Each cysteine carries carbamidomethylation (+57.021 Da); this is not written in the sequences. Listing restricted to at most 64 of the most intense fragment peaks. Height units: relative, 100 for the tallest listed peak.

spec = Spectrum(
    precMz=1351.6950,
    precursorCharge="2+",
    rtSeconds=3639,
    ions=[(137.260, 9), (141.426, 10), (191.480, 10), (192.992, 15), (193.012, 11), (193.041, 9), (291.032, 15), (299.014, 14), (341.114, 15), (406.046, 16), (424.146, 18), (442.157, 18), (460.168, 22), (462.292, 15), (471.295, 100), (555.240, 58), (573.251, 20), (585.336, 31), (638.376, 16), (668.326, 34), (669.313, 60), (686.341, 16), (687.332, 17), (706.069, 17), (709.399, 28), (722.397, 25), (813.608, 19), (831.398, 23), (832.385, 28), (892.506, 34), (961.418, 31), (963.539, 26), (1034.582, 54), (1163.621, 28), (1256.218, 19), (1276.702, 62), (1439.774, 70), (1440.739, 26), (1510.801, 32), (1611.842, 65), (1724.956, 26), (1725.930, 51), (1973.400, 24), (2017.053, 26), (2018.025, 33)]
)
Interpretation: EDNTLLYEITAYLEAAGIHNPLNK [confident, 99%]
Modifications: none; Calculated monoisotopic mass: 2701.3599 Da; Mass error: +5.7 ppm; Observed mass: 2701.375 Da; Order not shown by the fragments: E1-T4, Y7-E8, G17-I18, P21-K24
Annotation: 341.114: b3-H2O, 442.157: b4-H2O, 460.168: b4, 471.295: y4, 555.240: b5-H2O, 573.251: b5, 585.336: y5, 668.326: b6-H2O, 669.313: b6-NH3, 686.341: b6, 722.397: y6, 831.398: b7-H2O, 832.385: b7-NH3, 892.506: y8, 961.418: b8-NH3, 963.539: y9, 1034.582: y10, 1163.621: y11, 1276.702: y12, 1439.774: y13, 1510.801: y14, 1611.842: y15, 1724.956: y16, 2017.053: y18

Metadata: The material is from Homo sapiens. The digesting enzyme was trypsin. Fragmentation = HCD.